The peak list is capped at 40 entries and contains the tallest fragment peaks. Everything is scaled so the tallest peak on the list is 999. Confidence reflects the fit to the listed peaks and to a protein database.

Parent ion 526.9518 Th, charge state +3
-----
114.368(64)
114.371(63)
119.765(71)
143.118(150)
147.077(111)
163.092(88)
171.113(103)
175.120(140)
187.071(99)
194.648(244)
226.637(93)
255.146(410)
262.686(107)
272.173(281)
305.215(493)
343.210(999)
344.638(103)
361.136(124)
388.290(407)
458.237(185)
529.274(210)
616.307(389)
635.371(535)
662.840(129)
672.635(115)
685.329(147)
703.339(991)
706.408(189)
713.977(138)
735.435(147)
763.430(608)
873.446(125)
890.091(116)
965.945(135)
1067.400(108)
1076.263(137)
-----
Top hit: K(tmtpro)SDAGISSADAPR
Chance of being right: 95%
Other contenders: (tmtpro)-KSDAGISSADAPR, 5%
Modified residues: a TMTpro tag on K1; Theoretical neutral mass: 1577.8334 Da; Intensity explained: 74%; Bonds covered: 10 of 12; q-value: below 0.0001; Protein: Leucine-rich repeat and immunoglobulin-like domain-containing nogo receptor-interacting protein 1 (Lingo1, Q9D1T0); Residues the ladder does not order: K1-D3
Annotation, taking the likeliest candidate: 143.118: internal-GI-28, 171.113: internal-GI, 175.120: y1, 187.071: internal-DA, 255.146: y2-17, 272.173: y2, 305.215: tag ion, 343.210: y3, 361.136: internal-SSAD, 458.237: y4, 529.274: y5, 616.307: y6, 635.371: b3, 685.329: y7-18, 703.339: y7, 706.408: b4, 735.435: a5, 763.430: b5, 873.446: y9

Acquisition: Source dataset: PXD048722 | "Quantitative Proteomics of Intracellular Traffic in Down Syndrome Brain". In terms of species, the sample is from Mus musculus. Sample conditions: strain: Ts65Dn x B6C3F1 offspring; material: cerebral cortex synaptic fraction; extract: Triton-insoluble synaptic fraction. For digestion, trypsin was used. Analysis was carried out on Orbitrap Fusion.